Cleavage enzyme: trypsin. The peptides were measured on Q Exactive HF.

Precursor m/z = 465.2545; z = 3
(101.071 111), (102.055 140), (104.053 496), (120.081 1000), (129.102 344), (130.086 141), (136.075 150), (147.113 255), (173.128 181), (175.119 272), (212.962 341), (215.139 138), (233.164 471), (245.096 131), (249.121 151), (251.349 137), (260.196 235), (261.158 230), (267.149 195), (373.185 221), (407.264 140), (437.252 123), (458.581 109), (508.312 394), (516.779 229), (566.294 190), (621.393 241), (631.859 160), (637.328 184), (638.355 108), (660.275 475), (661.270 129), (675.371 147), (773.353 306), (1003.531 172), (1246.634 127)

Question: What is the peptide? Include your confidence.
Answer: MNREEILTFIK
Probability correct: 99%

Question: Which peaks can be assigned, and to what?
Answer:
m/z 102.055: imm(E)
m/z 104.053: imm(M)
m/z 120.081: imm(F)
m/z 129.102: y1-H2O
m/z 130.086: y1-NH3
m/z 147.113: y1
m/z 215.139: int LT
m/z 233.164: int FI-CO
m/z 249.121: int TF
m/z 260.196: y2
m/z 261.158: int FI
m/z 407.264: y3
m/z 508.312: y4
m/z 621.393: y5
m/z 631.859: y10 2+
m/z 660.275: b5
m/z 773.353: b6

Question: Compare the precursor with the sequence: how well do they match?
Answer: The calculated value is m/z 465.2551, and the resulting error is -1.3 ppm.

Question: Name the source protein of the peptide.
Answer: Geranylgeranyl transferase type-2 subunit beta (RABGGTB, Q5E9B3), residues 66 to 76.